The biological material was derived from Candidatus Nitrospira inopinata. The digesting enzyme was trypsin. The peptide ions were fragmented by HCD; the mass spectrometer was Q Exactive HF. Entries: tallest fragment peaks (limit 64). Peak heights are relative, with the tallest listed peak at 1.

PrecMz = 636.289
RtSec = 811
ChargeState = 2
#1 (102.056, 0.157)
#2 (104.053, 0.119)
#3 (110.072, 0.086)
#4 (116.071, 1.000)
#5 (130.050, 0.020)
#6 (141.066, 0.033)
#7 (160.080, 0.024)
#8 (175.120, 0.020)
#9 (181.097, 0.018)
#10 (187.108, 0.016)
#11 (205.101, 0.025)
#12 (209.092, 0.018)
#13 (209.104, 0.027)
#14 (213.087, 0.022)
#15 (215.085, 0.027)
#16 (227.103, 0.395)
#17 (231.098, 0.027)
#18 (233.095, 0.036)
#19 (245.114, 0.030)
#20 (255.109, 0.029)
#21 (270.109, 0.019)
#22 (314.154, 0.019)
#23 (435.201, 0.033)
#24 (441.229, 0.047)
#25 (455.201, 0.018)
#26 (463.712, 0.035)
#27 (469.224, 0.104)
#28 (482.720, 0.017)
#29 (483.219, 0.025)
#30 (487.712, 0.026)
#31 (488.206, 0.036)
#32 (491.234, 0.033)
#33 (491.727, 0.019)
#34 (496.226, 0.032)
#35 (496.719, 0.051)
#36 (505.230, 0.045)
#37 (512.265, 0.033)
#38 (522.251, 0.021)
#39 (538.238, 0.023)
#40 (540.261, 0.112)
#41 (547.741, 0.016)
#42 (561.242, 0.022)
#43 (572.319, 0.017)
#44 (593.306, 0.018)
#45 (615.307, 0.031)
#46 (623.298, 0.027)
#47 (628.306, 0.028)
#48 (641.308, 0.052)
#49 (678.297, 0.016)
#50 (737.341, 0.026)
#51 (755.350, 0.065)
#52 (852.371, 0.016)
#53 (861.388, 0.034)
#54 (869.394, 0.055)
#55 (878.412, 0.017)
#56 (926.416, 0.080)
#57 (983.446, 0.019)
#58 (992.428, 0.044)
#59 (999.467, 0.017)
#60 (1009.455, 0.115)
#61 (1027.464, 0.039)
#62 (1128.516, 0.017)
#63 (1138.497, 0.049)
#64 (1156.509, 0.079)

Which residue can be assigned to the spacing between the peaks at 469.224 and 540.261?
For a gap of 71.037, the match is alanine (A), with residue mass 71.037.

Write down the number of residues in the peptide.
12 residues long.

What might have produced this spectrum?
MTVHATNNGTEP
Chance of being right: 99%

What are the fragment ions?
[(102.056, "immonium E"), (104.053, "immonium M"), (110.072, "immonium H"), (116.071, "y1"), (205.101, "a2"), (209.104, "HA internal"), (213.087, "TE-H2O internal"), (215.085, "b2-H2O"), (227.103, "y2-H2O"), (231.098, "TE internal"), (233.095, "b2"), (245.114, "y2"), (314.154, "b3-H2O"), (435.201, "b8^2+"), (441.229, "a4"), (455.201, "b9-NH3^2+"), (463.712, "b9^2+"), (469.224, "b4"), (505.230, "b10-H2O^2+"), (512.265, "a5"), (522.251, "b5-H2O"), (540.261, "b5"), (623.298, "b6-H2O"), (641.308, "b6"), (737.341, "b7-H2O"), (755.350, "b7"), (852.371, "b8-NH3"), (869.394, "b8"), (926.416, "b9"), (999.467, "a10"), (1009.455, "b10-H2O"), (1027.464, "b10"), (1128.516, "a11"), (1138.497, "b11-H2O"), (1156.509, "b11")]

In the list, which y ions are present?
y1 and y2.

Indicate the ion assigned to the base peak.
m/z 116.071: y1, the last residue (P), charge 1+.

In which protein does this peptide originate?
Ammonia monooxygenase, subunit B (amoB, A0A0S4KWM9), residues 300 to 311.